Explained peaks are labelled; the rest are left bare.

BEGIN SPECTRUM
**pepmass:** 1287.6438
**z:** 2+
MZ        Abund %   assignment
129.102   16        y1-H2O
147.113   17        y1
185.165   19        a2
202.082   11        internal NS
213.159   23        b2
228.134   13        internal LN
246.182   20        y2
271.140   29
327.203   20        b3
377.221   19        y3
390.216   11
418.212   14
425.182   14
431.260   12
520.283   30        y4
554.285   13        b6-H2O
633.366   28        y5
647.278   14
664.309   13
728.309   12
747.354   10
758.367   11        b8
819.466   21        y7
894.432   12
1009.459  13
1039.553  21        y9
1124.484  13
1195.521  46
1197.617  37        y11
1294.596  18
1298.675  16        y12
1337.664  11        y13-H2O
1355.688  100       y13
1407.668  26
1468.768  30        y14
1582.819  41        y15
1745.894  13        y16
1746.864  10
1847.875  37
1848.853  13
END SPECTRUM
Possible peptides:
1. VLNSTGADAYNLGTGTGYSVLE[Methyl]MVK [very likely]
Modifications: methylation on E22
Formula: C112H180N28O39S
Calculated monoisotopic mass: 2573.2683 Da
Error: +1.8 ppm
Intensity explained: 63%
Bond coverage: 16 of 24
Taxon: Bacillus subtilis
Stretches of unproven order: V1-L2, S4-D8, G15-T16, G17-Y18, S19-V20

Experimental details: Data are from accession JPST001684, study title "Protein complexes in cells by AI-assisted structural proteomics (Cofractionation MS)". Taxonomy: Bacillus subtilis subsp. subtilis str. 168. Conditions of this sample: strain: 168. Peptides were produced with trypsin as the protease. Data were collected on Q Exactive.